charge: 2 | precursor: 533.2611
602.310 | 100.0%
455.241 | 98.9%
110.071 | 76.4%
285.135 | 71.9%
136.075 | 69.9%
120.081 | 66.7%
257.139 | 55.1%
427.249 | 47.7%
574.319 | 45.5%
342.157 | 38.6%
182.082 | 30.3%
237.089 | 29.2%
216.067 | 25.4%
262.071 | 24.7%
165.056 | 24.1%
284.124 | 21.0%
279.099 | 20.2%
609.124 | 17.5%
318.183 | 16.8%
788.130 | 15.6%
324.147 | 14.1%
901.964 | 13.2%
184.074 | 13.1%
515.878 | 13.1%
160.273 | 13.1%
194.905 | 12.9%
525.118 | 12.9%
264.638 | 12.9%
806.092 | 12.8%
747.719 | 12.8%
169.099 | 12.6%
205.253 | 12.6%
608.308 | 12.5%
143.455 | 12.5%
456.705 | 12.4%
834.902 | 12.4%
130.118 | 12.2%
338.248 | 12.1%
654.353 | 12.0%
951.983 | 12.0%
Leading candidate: HFGLFPANY (confidence 0.99)
Calculated monoisotopic mass: 1064.5080 Da | Matched intensity: 67% | Cleavages seen: 5 of 8 | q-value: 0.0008 | Protein: Hematopoietic lineage cell-specific protein (HCLS1, P14317) | Location: 473-481 | Taxon: Homo sapiens | Neutral mass: 1064.508 Da | Residues whose order the peaks leave open: H1-F2, P6-N8
Annotated peaks:
imm H 110.071
imm F 120.081
imm Y 136.075
int PA 169.099
y1 182.082
a2 257.139
y2-NH3 279.099
b2 285.135
int FGL 318.183
b3-H2O 324.147
b3 342.157
a4 427.249
b4 455.241
a5 574.319
b5 602.310

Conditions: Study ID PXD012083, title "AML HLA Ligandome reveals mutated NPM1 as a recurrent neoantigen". This one is from Homo sapiens. Cell lysis, HLA class I capture with W6/32 or HLA-DR capture with L243 on Protein A Sepharose, acetic acid elution, MWCO filtration, C18 StageTip desalting; nanoLC-MS/MS on in-house C18 columns, Orbitrap Elite (patients) or Fusion Lumos (cell lines). Recorded for this sample: material: peripheral blood mononuclear cells; clinical group: acute myeloid leukemia; extract: HLA-bound peptides (immunoprecipitation). No digest: the peptides were measured without adding a protease. Fragmentation was done with HCD.